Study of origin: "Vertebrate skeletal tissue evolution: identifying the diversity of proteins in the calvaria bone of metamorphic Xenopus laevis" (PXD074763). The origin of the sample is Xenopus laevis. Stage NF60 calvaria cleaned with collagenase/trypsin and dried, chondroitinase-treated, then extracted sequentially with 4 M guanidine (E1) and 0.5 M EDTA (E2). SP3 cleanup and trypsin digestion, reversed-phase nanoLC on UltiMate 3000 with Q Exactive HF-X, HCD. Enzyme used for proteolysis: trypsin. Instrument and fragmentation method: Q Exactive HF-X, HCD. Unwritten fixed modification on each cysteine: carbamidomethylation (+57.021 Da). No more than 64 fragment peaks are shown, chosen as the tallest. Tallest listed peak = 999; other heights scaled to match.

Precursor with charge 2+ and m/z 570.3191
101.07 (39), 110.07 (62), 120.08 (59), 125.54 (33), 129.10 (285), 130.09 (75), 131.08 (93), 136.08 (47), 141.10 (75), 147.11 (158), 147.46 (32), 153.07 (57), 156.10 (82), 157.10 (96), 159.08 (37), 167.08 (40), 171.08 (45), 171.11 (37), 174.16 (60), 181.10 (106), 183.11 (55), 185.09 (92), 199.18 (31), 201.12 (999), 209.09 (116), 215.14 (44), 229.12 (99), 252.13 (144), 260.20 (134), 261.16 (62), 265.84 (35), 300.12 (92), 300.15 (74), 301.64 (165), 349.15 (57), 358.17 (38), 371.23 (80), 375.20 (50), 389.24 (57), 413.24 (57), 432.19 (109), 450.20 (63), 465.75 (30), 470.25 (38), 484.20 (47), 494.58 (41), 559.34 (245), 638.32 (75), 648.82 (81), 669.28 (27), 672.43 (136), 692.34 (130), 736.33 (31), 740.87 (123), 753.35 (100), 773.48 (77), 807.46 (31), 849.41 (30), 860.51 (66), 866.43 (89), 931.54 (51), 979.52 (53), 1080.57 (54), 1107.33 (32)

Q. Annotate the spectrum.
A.
imm. Q: 101.07
y1-H2O: 129.10
y1-NH3: 130.09
y1: 147.11
a2: 181.10
b2: 209.09
a3: 252.13
y2: 260.20
internal GIE: 300.15
b4-H2O: 349.15
y3-H2O: 371.23
y3: 389.24
internal LGIE: 413.24
b5-H2O: 450.20
y5: 559.34
b7: 638.32
y6: 672.43
y7: 773.48
y8: 860.51
y9: 931.54

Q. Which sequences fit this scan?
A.
#1 (-17.03)-QPASTLGIEIK [firm]

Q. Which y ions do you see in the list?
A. y1, y2, y3, y5, y6, y7, y8 and y9.